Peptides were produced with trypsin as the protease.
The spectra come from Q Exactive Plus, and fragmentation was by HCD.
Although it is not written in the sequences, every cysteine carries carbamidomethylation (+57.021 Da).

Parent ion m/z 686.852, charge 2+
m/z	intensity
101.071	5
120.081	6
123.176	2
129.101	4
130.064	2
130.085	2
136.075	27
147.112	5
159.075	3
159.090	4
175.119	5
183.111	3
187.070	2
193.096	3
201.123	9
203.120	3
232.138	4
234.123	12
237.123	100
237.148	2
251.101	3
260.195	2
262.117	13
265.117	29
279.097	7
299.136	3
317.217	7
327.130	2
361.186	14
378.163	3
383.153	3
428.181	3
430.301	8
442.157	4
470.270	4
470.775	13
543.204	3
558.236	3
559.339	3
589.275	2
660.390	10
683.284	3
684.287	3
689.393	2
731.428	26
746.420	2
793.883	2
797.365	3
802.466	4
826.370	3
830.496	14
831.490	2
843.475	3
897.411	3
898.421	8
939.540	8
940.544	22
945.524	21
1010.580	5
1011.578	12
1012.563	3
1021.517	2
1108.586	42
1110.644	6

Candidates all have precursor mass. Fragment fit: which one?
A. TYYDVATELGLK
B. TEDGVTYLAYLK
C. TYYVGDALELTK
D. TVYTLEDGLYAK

Selected: A, TYYDVATELGLK.

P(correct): 99%
Assignments:
ion	m/z
a2	237.123
y10	1108.586
b2	265.117
immonium Y	136.075
y7	731.428
y9	945.524
y8	830.496
y6	660.390
y4	430.301
internal YD	279.097
y3	317.217
y1	147.112
y1-H2O	129.101
internal YYD	442.157
b4	543.204
y5	559.339
internal YD-CO	251.101
internal YY-CO	299.136
internal YDV	378.163
b3	428.181
internal YY	327.130
y2	260.195
y1-NH3	130.085